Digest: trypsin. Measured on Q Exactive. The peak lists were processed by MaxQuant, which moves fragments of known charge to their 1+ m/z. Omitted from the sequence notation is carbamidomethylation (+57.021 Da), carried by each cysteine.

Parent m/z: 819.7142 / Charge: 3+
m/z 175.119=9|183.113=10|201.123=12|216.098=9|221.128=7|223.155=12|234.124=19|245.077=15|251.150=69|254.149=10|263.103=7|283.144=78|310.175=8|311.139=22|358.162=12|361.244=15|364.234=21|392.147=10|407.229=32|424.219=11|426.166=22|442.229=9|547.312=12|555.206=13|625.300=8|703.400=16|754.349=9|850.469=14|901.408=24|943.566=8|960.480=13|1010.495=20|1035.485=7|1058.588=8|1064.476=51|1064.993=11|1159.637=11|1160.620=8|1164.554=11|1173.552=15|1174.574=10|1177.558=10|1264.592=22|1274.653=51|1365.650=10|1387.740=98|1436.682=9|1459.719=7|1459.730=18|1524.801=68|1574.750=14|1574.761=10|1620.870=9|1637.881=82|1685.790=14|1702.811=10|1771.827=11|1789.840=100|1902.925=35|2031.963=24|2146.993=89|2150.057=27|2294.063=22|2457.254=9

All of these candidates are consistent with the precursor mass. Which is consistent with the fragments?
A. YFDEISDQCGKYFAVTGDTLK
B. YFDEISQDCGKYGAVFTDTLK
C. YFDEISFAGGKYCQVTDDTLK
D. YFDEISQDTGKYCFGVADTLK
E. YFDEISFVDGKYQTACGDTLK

(D)
How many b and y ions does each candidate match? 11 for A, 12 for B, 10 for C, 17 for D and 10 for E.

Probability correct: 0.99
Labelled peaks:
  361.244 y_3
  547.312 y_5
  703.400 y_7
  850.469 y_8
  1010.495 y_9
  1173.552 y_10
  1459.730 y_13
  1574.750 y_14
  1702.811 y_15
  1789.840 y_16
  1902.925 y_17
  2031.963 y_18
  2146.993 y_19
  2294.063 y_20
  311.139 b_2
  426.166 b_3
  555.206 b_4
  1685.790 y_15-NH3
  1771.827 y_16-H2O
  1064.993 y_19-H2O++
  283.144 a_2
  183.113 int IS-H2O
  201.123 int IS
  216.098 int SQ
  245.077 int DE
  263.103 int FD
  358.162 int DEI
  392.147 int FDE